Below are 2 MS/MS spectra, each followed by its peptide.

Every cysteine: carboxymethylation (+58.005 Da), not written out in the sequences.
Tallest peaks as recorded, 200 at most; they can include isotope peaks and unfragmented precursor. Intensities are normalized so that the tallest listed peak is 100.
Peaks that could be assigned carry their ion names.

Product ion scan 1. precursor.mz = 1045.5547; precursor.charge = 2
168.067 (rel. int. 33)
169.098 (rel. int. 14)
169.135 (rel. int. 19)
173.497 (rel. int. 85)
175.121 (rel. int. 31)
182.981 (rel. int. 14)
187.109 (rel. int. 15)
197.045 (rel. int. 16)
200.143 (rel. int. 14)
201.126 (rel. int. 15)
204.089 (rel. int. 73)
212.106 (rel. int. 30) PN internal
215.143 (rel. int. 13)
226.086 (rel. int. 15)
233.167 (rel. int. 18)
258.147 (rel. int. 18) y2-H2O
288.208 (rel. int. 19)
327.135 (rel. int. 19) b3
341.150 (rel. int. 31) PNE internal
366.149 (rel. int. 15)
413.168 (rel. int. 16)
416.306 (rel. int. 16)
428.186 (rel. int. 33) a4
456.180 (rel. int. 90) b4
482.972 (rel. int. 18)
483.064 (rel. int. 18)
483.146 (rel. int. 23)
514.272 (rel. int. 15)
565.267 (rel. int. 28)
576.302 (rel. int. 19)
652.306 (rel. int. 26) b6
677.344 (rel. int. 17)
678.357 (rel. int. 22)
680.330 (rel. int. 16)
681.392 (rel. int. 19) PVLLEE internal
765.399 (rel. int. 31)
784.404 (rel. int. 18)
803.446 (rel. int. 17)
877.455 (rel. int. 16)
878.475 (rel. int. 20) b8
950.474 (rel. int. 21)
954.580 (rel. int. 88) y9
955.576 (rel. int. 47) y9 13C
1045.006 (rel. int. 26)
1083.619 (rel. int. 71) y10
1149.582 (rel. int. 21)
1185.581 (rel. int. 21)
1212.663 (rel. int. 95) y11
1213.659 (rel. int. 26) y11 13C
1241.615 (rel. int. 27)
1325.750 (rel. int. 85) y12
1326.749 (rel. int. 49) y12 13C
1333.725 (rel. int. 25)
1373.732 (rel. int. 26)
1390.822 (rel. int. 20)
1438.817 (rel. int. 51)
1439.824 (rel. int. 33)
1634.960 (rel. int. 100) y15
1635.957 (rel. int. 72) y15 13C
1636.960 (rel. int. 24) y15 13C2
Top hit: DPNEPVLLEEPVVQALAEK
Confidence: 0.90
Precursor mass error: +0.3 ppm
Bonds covered: 7 of 18
Protein's organism: Sus scrofa
Stretches of unproven order: D1-N3, P5-V6, P11-K19

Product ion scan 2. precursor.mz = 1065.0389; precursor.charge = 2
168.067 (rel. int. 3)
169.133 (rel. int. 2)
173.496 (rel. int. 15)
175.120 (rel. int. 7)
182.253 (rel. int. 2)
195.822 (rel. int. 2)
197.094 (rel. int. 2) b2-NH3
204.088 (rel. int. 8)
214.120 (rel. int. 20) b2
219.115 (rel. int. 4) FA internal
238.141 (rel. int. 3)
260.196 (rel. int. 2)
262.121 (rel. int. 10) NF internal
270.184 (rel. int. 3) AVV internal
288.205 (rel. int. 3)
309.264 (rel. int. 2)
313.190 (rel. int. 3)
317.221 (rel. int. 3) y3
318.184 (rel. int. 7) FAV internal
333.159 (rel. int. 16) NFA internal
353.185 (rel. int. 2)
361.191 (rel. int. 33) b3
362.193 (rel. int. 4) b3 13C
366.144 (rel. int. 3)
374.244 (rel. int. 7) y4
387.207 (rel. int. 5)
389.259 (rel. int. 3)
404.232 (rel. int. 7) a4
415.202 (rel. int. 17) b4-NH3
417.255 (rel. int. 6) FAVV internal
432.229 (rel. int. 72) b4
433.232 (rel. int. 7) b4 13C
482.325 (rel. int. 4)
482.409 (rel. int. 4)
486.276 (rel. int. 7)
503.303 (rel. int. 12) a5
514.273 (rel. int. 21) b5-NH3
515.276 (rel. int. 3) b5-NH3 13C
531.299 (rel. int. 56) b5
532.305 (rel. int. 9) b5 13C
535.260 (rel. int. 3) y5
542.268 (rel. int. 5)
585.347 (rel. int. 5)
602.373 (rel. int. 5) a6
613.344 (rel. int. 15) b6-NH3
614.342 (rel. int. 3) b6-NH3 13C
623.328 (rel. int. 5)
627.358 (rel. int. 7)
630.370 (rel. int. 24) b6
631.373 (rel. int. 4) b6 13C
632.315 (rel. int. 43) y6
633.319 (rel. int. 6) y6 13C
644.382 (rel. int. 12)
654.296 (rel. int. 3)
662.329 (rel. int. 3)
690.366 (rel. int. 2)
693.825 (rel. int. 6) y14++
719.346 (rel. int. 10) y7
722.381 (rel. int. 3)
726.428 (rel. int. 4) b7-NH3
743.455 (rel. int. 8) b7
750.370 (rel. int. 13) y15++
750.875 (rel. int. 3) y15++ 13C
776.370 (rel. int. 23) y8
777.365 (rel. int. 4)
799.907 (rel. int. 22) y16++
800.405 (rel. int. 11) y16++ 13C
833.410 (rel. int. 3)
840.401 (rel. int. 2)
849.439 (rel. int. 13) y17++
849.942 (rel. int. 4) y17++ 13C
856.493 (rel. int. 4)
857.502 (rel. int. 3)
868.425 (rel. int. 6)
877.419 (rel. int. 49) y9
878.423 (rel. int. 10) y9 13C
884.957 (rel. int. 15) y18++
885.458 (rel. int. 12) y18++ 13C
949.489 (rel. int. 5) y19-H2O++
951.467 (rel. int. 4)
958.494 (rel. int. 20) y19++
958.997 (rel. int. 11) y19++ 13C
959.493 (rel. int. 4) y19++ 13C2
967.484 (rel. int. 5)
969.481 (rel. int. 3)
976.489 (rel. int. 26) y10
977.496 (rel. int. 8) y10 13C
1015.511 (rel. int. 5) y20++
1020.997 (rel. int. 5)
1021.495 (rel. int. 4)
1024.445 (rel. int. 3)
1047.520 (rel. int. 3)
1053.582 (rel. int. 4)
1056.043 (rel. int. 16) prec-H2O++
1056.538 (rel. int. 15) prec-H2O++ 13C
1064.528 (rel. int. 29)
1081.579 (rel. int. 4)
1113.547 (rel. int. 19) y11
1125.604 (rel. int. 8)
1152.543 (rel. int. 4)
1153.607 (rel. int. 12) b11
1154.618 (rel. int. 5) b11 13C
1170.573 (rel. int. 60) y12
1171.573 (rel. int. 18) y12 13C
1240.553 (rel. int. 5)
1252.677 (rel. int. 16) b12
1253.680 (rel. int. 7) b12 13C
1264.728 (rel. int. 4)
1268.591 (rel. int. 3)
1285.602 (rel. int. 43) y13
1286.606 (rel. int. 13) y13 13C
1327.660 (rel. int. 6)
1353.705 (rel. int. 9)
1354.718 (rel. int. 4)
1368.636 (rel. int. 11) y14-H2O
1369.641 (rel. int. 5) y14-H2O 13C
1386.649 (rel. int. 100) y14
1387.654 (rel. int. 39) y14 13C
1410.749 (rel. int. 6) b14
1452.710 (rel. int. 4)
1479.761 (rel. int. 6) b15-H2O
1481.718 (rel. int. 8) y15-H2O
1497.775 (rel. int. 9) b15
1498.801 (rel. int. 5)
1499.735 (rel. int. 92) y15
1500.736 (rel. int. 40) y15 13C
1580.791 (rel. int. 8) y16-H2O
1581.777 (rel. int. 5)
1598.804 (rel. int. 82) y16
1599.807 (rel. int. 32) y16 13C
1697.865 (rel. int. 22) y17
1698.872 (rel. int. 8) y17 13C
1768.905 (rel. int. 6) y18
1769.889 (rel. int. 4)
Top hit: VNFAVVITDGHVTGSPCGGIK
Confidence: 0.99
Precursor mass error: +0.4 ppm
Bonds covered: 18 of 20
Stretches of unproven order: G19-K21

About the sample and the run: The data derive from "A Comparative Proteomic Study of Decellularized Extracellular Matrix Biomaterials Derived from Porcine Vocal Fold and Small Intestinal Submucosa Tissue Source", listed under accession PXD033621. organism=Sus scrofa. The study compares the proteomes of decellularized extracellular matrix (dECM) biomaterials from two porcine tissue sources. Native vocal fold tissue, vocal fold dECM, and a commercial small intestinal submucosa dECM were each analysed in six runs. The digestion used trypsin. Source instrument: Orbitrap Fusion.